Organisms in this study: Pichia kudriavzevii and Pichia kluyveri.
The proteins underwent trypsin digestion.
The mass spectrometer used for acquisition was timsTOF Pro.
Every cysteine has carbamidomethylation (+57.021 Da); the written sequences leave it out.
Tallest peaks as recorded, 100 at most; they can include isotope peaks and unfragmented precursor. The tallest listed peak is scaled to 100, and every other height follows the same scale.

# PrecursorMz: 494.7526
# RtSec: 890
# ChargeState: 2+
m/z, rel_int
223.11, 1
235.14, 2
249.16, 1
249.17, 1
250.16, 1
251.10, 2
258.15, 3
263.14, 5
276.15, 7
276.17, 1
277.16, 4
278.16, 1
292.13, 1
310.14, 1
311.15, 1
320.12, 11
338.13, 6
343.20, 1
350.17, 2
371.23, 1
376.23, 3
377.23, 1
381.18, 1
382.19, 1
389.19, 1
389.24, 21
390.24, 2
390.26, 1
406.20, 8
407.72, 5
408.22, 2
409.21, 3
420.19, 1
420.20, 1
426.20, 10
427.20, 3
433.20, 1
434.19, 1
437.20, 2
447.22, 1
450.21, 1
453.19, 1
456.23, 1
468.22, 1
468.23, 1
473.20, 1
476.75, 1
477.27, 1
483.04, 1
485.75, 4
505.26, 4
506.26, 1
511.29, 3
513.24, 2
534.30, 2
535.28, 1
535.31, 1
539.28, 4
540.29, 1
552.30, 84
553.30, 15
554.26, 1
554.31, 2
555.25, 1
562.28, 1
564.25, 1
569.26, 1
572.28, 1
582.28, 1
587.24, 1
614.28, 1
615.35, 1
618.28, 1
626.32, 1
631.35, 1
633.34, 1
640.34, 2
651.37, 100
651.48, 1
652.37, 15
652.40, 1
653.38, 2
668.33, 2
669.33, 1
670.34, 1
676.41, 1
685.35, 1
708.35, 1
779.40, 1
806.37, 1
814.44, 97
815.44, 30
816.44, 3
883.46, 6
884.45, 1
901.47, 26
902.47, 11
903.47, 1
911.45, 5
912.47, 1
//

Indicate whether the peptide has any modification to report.
Negative.

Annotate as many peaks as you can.
y5 651.37; y6 814.44; y4 552.30; y6 isotope 815.44; y7 901.47; y3 389.24; y5 isotope 652.37; y4 isotope 553.30; b3-H2O 320.12; y7 isotope 902.47; internal YVY 426.20; internal YLE 406.20; y2 276.15; b3 338.13; y7-H2O 883.46; y6^2+ 407.72; precursor-H2O^2+ 485.75; internal VYLE 505.26; internal YL 277.16; internal YVYL 539.28; a4 409.21; y6 2nd isotope 816.44; y2-H2O 258.15; internal SYV 350.17; y5 2nd isotope 653.38; y4 2nd isotope 554.31; internal SYVY 513.24; y4-H2O 534.30; y6^2+ isotope 408.22; internal SY 251.10; b4 437.20; y3 isotope 390.24; a3 310.14; y3-H2O 371.23; internal SY-CO 223.11; y7-NH3 884.45; internal YL-CO 249.16; internal VYLE isotope 506.26; y4-NH3 535.28

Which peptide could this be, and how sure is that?
SSYVYLEK
Confidence: high
Other contenders: -